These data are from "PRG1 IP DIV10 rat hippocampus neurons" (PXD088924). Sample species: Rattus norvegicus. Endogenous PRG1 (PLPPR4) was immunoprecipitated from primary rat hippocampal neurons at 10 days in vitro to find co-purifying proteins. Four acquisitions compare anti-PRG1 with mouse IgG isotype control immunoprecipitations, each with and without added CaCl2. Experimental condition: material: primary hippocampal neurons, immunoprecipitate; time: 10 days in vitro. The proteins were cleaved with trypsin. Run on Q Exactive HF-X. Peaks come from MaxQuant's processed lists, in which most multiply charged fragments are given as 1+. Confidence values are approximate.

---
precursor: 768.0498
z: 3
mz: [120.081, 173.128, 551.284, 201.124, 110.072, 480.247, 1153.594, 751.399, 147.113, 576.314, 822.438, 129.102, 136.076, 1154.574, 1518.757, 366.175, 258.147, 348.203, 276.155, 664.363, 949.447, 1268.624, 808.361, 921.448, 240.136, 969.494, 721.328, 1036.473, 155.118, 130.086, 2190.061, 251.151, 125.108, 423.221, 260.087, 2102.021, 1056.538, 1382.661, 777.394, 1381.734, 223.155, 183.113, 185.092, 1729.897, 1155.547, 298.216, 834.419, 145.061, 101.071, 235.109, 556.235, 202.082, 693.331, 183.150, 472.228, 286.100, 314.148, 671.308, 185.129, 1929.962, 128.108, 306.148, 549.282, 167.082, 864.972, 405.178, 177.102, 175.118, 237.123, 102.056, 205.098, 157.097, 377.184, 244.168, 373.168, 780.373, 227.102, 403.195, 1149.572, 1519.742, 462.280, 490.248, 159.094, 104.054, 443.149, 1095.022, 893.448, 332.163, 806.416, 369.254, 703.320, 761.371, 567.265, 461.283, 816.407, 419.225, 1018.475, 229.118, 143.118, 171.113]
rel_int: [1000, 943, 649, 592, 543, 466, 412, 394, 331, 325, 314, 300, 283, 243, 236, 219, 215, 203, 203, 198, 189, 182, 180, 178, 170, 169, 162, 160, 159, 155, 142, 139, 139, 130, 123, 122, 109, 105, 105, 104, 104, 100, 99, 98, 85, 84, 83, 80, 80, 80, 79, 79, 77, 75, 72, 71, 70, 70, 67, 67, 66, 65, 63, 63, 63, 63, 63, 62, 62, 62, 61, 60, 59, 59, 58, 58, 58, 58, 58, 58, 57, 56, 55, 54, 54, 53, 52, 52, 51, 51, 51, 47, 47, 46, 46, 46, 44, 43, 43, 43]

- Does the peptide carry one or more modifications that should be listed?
  No, none.

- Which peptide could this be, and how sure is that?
  LSGDSNPLHIDPSFASIAGFEK [99%]

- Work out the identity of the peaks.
  147.113 -> y1+; 276.155 -> y2+; 423.221 -> y3+; 480.247 -> y4+; 551.284 -> y5+; 664.363 -> y6+; 751.399 -> y7+; 822.438 -> y8+; 969.494 -> y9+; 1056.538 -> y10+; 1153.594 -> y11+; 1268.624 -> y12+; 1518.757 -> y14+; 1929.962 -> y18+; 2102.021 -> y20+; 1095.022 -> y21++; 201.124 -> b2+; 258.147 -> b3+; 373.168 -> b4+; 671.308 -> b7+; 921.448 -> b9+; 1149.572 -> b11+; 129.102 -> y1-H2O+; 130.086 -> y1-NH3+; 183.113 -> b2-H2O+; 240.136 -> b3-H2O+; 556.235 -> b6-H2O+; 173.128 -> a2+; 893.448 -> a9+; 145.061 -> int(SG); 157.097 -> int(PS-CO); 167.082 -> int(PS-H2O); 177.102 -> int(GF-CO); 185.092 -> int(PS); 185.129 -> int(IA); 202.082 -> int(SN); 205.098 -> int(GF); 223.155 -> int(LH-CO); 229.118 -> int(ID); 235.109 -> int(SF); 251.151 -> int(LH); 260.087 -> int(SGD); 314.148 -> int(PSF-H2O); 332.163 -> int(PSF); 348.203 -> int(PLH); 366.175 -> int(HID); 403.195 -> int(PSFA); 405.178 -> int(AGFE); 576.314 -> int(PLHID); 102.056 -> immonium E; 110.072 -> immonium H; 120.081 -> immonium F

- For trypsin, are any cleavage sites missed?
  Missed sites: 0.

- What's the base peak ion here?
  m/z 120.081 is identified as immonium F, representing the immonium ion of phenylalanine.

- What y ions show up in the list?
  y1, y2, y3, y4, y5, y6, y7, y8, y9, y10, y11, y12, y14, y18, y20 and y21.

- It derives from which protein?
  Peroxisomal multifunctional enzyme type 2 (Hsd17b4, P97852), residues 506 to 527.